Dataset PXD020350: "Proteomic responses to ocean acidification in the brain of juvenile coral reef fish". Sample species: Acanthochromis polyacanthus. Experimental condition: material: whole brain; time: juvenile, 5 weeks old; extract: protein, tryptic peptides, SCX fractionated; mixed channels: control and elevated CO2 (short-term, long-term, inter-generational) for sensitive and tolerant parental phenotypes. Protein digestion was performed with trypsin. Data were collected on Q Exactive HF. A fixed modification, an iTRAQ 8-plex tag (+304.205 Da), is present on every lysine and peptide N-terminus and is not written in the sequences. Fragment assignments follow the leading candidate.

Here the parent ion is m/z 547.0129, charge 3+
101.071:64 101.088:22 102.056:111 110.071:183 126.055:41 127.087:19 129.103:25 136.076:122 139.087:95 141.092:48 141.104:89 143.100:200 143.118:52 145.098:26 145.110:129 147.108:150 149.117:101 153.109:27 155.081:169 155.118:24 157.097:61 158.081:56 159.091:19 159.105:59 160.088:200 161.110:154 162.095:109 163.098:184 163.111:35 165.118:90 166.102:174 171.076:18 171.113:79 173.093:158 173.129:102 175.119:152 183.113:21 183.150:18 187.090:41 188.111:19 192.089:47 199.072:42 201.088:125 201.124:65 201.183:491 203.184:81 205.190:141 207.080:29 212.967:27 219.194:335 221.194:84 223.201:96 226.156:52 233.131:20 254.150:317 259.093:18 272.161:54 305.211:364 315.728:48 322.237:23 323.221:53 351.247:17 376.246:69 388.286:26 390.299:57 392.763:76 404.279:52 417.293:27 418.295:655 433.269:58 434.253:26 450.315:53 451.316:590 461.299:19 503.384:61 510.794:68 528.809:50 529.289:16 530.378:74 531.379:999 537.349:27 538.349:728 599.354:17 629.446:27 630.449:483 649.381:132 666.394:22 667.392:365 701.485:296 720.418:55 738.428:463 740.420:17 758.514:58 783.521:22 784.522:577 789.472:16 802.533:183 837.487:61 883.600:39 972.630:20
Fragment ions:
y1 +K	451.316
y4 +TAD	738.428
b1 +L	418.295
b2 +L	531.379
b4 +IG	701.485
y4-18	720.418
a1	390.299
a2	503.384
tag ion	305.211
Peptide: LLIGLSTADK, moderate / LLIGLSATDK, very low
These differ by one swap of neighbours.
Neutral mass: 1638.017 Da